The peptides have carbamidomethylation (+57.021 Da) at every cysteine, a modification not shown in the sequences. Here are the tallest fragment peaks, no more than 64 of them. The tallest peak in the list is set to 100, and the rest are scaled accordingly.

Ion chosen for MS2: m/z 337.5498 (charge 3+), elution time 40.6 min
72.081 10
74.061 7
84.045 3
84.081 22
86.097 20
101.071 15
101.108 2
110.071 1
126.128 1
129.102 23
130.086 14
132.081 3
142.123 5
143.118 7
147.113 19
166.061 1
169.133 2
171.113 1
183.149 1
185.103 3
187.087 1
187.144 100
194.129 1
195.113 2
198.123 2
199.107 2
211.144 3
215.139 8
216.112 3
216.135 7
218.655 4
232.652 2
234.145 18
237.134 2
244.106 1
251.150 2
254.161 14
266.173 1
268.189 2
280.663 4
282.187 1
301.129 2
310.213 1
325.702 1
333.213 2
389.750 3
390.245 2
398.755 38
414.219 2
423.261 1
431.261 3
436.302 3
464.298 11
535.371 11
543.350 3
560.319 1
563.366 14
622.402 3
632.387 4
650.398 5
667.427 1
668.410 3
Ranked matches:
- TLPRPLVSK [99%]
Modified residues: none; Chemical formula: C46H83N13O12; Calculated monoisotopic mass: 1009.6284 Da; Explained intensity: 77%; Cleavages seen: 5 of 8; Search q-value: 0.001; Neutral mass: 1009.628 Da; Specificity: one end was not made by the enzyme; Stretches of unproven order: T1-L2, P3-R4, P5-L6
Marked peaks:
| m/z | ion |
|---|---|
| 72.081 | V immonium |
| 74.061 | y1++ |
| 84.081 | K-NH3 immonium |
| 86.097 | L/I immonium |
| 101.108 | K immonium |
| 129.102 | y1-H2O |
| 130.086 | y1-NH3 |
| 147.113 | y1 |
| 183.149 | internal LP-CO |
| 187.144 | a2 |
| 211.144 | internal LP |
| 215.139 | b2 |
| 216.135 | y2-H2O |
| 234.145 | y2 |
| 254.161 | internal PR |
| 266.173 | y7+++ |
| 310.213 | internal PLV |
| 333.213 | y3 |
| 389.750 | y7-H2O++ |
| 390.245 | y7-NH3++ |
| 398.755 | y7++ |
| 464.298 | internal LPRP |
| 543.350 | y5 |
| 563.366 | internal PRPLV |
| 650.398 | internal PRPLVS |

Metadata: Sample origin: Segatella baroniae B14. For digestion, trypsin was used. Instrument: Q Exactive HF (fragmentation by HCD).